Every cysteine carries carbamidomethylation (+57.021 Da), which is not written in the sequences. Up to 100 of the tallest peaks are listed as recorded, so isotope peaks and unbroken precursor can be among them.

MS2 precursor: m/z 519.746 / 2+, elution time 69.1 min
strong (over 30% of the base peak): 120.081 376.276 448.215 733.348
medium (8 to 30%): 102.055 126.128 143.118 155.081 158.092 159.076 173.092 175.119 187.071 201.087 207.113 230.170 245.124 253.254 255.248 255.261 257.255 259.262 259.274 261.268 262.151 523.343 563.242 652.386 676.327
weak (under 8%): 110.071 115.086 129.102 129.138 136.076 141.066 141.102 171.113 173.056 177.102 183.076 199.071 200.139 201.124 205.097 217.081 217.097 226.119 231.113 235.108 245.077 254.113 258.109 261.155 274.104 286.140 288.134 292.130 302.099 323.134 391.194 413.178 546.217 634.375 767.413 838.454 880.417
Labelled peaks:
y1 175.119
y2 262.151
y3 391.194
y4 448.215
y5 563.242
y6 676.327
y7 733.348
y8 880.417
b2 159.076
y1-NH3 158.092
y2-NH3 245.124
y5-NH3 546.217
b2-H2O 141.066
b3-H2O 288.134
int. GI-CO 143.118
int. GI 171.113
int. DG 173.056
int. FG-CO 177.102
int. GE 187.071
int. ES-H2O 199.071
int. FG 205.097
int. SF-CO 207.113
int. ES 217.081
int. SF-H2O 217.097
int. SF 235.108
int. GES 274.104
int. GID 286.140
int. SFG 292.130
int. DGE 302.099
imm E 102.055
imm F 120.081
Proposed sequence: ASFGIDGESR (very high)
PTMs: none; Calculated monoisotopic mass: 1037.4778 Da; Intensity explained: 55%; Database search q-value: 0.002; From protein: Uncharacterized protein (MGAL_10B029424, A0A8B6E7J0); Location: 399-408; Protein's organism: Mytilus galloprovincialis; Precursor neutral mass: 1037.477 Da; Order not fixed by the main ion series: A1-S2

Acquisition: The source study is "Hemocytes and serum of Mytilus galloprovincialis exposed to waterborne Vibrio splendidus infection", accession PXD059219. Sample origin: Mytilus galloprovincialis. Mediterranean mussels were challenged with waterborne Vibrio splendidus for 24 hours and hemolymph proteomes were compared with unchallenged controls. Hemocytes and serum were analysed separately, each as a TMT 10-plex of 5 control and 5 infected pools, fractionated into 8 high-pH fractions. Conditions of this sample: run type: fraction series; material: hemocytes; tmt mix: 5 control and 5 Vibrio splendidus infected pools; fraction: high pH fraction 1. Proteins were subjected to digestion with trypsin. Mass spectrometer: LTQ Orbitrap Elite.